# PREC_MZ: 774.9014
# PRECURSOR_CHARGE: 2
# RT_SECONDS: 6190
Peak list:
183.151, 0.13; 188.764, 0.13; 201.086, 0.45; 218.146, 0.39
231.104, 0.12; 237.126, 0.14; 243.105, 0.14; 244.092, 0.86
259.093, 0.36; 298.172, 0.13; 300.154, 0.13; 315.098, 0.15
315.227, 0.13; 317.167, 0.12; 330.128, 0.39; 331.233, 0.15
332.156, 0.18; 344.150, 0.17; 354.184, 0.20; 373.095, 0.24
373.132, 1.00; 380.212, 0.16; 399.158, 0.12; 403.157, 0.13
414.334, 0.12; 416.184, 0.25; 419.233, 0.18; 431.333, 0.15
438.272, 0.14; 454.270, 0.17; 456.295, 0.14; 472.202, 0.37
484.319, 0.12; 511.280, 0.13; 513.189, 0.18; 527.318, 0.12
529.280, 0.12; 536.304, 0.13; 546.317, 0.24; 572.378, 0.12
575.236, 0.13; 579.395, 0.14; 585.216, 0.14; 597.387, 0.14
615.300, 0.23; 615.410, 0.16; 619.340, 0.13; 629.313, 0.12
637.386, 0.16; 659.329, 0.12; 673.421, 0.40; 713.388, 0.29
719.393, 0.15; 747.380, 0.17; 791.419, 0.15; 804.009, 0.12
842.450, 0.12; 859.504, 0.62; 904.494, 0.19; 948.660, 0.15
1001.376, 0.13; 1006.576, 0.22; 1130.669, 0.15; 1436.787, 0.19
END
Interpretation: (carb)-AEEVAFWTQLLAK (85%) or other (15%)
Chemical formula: C72H109N17O21; Calculated mass: 1547.7984 Da; Precursor mass error: -6.5 ppm; Share of listed intensity explained: 33%; Backbone bonds with an ion: 9 of 12; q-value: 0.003; Observed mass: 1547.788 Da
Labelled peaks:
| m/z | ion |
|---|---|
| 218.146 | y2+ |
| 244.092 | b2+ |
| 300.154 | int EVA |
| 331.233 | y3+ |
| 373.132 | b3+ |
| 472.202 | b4+ |
| 529.280 | int WTQL |
| 572.378 | y5+ |
| 673.421 | y6+ |
| 859.504 | y7+ |
| 1006.576 | y8+ |

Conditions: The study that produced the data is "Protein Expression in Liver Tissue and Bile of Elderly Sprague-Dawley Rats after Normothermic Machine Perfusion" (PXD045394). Biological source: Rattus norvegicus. The study asks how donor age affects liver graft quality during normothermic ex vivo machine perfusion. Livers from 3- and 12-month-old rats were either perfused for 6 hours at 37 °C or kept in static cold storage as reference (6 per group). Liver tissue and bile after perfusion were analysed by label-free proteomics. Sample details: strain: Sprague-Dawley; material: liver tissue. Proteolytic enzyme: trypsin. Recorded on impact II.